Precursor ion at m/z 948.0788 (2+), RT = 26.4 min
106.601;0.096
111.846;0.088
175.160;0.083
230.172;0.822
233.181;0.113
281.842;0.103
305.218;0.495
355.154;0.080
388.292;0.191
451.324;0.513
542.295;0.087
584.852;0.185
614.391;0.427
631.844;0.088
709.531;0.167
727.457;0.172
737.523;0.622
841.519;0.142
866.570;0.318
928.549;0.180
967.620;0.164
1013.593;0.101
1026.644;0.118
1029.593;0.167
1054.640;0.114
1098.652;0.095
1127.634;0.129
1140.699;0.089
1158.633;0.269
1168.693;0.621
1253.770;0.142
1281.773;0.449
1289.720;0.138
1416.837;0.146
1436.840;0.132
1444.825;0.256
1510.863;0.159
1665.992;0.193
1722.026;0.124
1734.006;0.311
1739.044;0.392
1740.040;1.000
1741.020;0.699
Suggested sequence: (tmtpro)-K(tmtpro)ETSNLYK(tmtpro) (confidence 99%)
Formula: C67[13C]21H146N14[15N]6O24; Monoisotopic mass: 1894.1345 Da; Matched intensity: 50%; Cleavages seen: 7 of 7; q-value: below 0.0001; Protein: Protein NipSnap homolog 1 (Nipsnap1, O55125); Protein positions: 66-73; Organism: Mus musculus; Measured neutral mass: 1894.143 Da
Peak annotations: 737.52 -> b1; 1168.69 -> b5; 451.32 -> y1; 305.22 -> cleaved tag; 1281.77 -> b6; 614.39 -> y2; 866.57 -> b2; 1158.63 -> y7; 1444.83 -> b7; 584.85 -> b5^2; 928.55 -> y5; 727.46 -> y3; 709.53 -> a1; 1029.59 -> y6; 967.62 -> b3; 1416.84 -> a7; 841.52 -> y4; 1054.64 -> b4; 1140.70 -> a5

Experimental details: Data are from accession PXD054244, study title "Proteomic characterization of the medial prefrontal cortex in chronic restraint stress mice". Sample origin: Mus musculus. Experimental condition: material: medial prefrontal cortex. Digestion enzyme: trypsin. The spectra were recorded on Orbitrap Fusion Lumos.